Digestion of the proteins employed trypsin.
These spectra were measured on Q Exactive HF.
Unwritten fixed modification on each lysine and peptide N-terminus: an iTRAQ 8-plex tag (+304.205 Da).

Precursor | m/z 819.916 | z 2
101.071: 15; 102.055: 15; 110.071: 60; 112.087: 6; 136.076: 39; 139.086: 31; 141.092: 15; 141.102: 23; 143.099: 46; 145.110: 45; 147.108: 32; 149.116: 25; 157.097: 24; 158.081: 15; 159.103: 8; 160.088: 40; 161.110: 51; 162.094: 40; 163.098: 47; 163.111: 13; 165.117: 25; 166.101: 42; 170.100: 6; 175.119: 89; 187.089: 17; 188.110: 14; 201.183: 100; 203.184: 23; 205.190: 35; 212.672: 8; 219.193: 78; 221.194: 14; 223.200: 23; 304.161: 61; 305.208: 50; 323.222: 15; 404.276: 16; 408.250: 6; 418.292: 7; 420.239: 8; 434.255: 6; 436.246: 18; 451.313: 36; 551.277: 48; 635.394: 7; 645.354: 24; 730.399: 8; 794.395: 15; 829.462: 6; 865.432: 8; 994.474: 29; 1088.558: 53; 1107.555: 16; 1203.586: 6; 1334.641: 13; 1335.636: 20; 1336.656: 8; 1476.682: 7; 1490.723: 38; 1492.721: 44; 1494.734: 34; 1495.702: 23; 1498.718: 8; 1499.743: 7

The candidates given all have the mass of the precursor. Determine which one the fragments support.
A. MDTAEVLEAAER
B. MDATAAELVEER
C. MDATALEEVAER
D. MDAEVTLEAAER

B
Ion matches (b and y): 6 for A, 11 for B, 7 for C and 6 for D.

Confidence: 0.99
Explained peaks: immonium E at 102.055; immonium R-NH3 at 112.087; y1 at 175.119; y2 at 304.161; tag ion at 305.208; a1 at 408.250; b1 at 436.246; b2 at 551.277; y5 at 645.354; b5 at 794.395; b6 at 865.432; b7 at 994.474; y10 at 1088.558; b8 at 1107.555; y11 at 1203.586